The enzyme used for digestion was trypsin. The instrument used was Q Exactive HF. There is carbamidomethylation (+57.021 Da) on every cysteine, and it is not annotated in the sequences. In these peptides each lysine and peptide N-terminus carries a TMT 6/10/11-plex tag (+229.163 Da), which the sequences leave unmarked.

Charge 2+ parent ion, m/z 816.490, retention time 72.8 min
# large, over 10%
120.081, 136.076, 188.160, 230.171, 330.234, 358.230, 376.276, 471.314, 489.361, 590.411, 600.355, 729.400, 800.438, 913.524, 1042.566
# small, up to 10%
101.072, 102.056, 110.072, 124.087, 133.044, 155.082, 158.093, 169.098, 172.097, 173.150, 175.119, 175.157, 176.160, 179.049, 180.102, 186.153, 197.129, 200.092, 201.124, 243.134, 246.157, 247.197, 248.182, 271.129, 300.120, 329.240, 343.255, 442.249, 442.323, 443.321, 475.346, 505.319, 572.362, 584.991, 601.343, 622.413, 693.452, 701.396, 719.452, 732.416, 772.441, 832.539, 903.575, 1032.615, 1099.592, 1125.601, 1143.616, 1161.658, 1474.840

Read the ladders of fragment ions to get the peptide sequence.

A neutral mass of 1630.965 Da follows from the precursor at m/z 816.490 with charge 2+.

y ladder, starting at 19.018 for water plus a proton, read from the C-terminus:
y1 376.276: +357.258 = K(+229.16)
y2 489.361: +113.085 = L/I
y3 590.411: +101.050 = T
y4 719.452: +129.041 = E
y5 832.539: +113.087 = L/I
y6 903.575: +71.036 = A
y7 1032.615: +129.040 = E
y8 1161.658: +129.043 = E
From the last y ion to the intact peptide (MH+): 470.31 = possibly L/I + Q, after taking off the terminal +229.16

Reading from the N-terminal end, the b series starts at a proton (1.007):
b1 358.230: +357.223 = Q with the terminal +229.16
b2 471.314: +113.084 = L/I
b3 600.355: +129.041 = E
b4 729.400: +129.045 = E
b5 800.438: +71.038 = A
b6 913.524: +113.086 = L/I
b7 1042.566: +129.042 = E
b8 1143.616: +101.050 = T
Step from the last b ion to MH+ less water: 470.35 = possibly K(+229.16) + L/I

Sequence matched: QLEEALETLK (theoretical mass 1630.955 Da). Caveat: nothing in these steps tells L from I.

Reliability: very high
Interpreted peaks:
- 101.07: imm. Q
- 102.06: imm. E
- 230.17: intact tag
- 243.13: int LE
- 330.23: a1
- 358.23: b1
- 376.28: y1
- 443.32: a2
- 471.31: b2
- 489.36: y2
- 572.36: a3
- 590.41: y3
- 600.36: b3
- 719.45: y4
- 729.40: b4
- 772.44: a5
- 800.44: b5
- 832.54: y5
- 903.58: y6
- 913.52: b6
- 1032.62: y7
- 1042.57: b7
- 1125.60: b8-H2O
- 1143.62: b8
- 1161.66: y8